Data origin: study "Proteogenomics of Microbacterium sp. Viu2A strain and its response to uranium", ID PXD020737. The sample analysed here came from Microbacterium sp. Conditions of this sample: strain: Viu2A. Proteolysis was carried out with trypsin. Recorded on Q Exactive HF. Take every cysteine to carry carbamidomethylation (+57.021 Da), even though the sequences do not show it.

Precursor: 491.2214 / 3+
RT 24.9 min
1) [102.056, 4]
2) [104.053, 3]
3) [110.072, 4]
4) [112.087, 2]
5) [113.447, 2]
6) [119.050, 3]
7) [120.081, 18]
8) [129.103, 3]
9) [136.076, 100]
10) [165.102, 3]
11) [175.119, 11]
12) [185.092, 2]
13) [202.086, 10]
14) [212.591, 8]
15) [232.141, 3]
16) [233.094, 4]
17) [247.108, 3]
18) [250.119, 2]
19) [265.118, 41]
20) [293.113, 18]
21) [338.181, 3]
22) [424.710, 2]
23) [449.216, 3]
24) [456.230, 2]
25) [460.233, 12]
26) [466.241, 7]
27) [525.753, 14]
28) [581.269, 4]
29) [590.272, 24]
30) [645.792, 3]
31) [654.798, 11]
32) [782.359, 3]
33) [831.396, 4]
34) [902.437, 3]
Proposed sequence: YEEMASEAERTR [near certain]
Molecular formula: C59H94N18O24S; Theoretical neutral mass: 1470.6409 Da; Precursor error: +1.0 ppm; Explained intensity: 75%; Backbone bonds with an ion: 6 of 11; Precursor neutral mass: 1470.642 Da; Order not shown by the fragments: S6-T11
Marked peaks:
| m/z | ion |
|---|---|
| 102.056 | E immonium |
| 104.053 | M immonium |
| 112.087 | R-NH3 immonium |
| 136.076 | Y immonium |
| 175.119 | y1 |
| 265.118 | a2 |
| 293.113 | b2 |
| 424.710 | y7^2 |
| 460.233 | y8^2 |
| 525.753 | y9^2 |
| 581.269 | y10-H2O^2 |
| 590.272 | y10^2 |
| 645.792 | y11-H2O^2 |
| 654.798 | y11^2 |
| 831.396 | y7-NH3 |
| 902.437 | y8-NH3 |